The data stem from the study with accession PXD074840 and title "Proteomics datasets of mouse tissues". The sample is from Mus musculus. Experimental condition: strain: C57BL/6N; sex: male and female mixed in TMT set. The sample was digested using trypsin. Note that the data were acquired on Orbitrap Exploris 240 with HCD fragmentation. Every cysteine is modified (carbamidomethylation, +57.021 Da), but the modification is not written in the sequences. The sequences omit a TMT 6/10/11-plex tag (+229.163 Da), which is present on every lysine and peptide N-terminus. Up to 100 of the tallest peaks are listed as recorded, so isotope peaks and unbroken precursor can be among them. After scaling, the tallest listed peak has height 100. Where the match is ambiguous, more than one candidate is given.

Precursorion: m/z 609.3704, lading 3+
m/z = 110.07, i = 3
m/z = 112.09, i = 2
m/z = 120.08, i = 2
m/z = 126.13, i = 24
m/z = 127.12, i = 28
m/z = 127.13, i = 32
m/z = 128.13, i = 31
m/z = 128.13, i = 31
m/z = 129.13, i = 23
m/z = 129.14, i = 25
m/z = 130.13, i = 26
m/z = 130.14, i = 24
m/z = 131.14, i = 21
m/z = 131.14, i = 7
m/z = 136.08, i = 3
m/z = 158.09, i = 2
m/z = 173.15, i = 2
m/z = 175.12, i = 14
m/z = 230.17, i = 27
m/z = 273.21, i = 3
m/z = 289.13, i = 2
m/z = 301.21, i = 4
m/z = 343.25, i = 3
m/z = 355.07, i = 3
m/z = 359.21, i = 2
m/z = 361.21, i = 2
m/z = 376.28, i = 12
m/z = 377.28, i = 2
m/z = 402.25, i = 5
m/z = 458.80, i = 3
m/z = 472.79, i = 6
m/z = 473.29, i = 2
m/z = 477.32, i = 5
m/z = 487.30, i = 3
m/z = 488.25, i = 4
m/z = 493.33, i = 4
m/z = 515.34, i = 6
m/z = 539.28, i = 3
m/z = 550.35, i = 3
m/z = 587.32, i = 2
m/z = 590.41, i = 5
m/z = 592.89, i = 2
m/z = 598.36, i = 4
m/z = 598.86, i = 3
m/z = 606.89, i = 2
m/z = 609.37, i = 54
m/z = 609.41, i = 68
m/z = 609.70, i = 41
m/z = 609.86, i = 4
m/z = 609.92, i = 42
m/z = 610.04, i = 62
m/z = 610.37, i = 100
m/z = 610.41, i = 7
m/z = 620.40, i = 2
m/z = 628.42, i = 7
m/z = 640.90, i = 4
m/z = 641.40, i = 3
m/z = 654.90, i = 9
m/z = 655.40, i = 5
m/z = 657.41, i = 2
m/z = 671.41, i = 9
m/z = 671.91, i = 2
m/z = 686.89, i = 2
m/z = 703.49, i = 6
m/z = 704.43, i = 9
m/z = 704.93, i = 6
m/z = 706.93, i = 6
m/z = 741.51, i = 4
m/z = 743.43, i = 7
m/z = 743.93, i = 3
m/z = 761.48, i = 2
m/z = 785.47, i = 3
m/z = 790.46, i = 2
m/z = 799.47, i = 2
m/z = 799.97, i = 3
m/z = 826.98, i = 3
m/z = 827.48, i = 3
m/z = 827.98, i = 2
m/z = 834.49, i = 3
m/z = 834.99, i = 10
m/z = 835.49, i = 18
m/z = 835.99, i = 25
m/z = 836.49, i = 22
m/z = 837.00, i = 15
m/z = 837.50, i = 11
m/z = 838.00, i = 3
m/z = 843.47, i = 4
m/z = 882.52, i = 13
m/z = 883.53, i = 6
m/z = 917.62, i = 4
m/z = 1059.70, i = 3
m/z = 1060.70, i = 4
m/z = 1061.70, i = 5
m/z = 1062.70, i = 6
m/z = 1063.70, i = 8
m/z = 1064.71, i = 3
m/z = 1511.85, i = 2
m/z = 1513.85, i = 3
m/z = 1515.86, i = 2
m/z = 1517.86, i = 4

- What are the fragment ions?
  112.09	Imm-R-NH3
126.13	reporter ion
127.12	reporter ion
127.13	reporter ion
128.13	reporter ion
128.13	reporter ion
129.13	reporter ion
129.14	reporter ion
130.13	reporter ion
130.14	reporter ion
131.14	reporter ion
131.14	reporter ion
158.09	y1-NH3
175.12	y1
230.17	tag ion
289.13	y2-NH3
359.21	b1
472.79	b4++
473.29	b4++ iso1
488.25	b2
587.32	b3
598.36	b7++
598.86	b7++ iso1
609.37	p+++
609.70	p+++ iso1
610.04	p+++ iso2
610.37	p+++ iso3
620.40	y9++
654.90	b8++
655.40	b8++ iso1
704.43	b9++
704.93	b9++ iso1
785.47	y7
882.52	y8
883.53	y8 iso1

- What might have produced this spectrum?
  EEVKPPGIVIMR, 0.99

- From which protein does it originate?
  Phytanoyl-CoA dioxygenase, peroxisomal (Phyh, O35386), residues 91 to 102.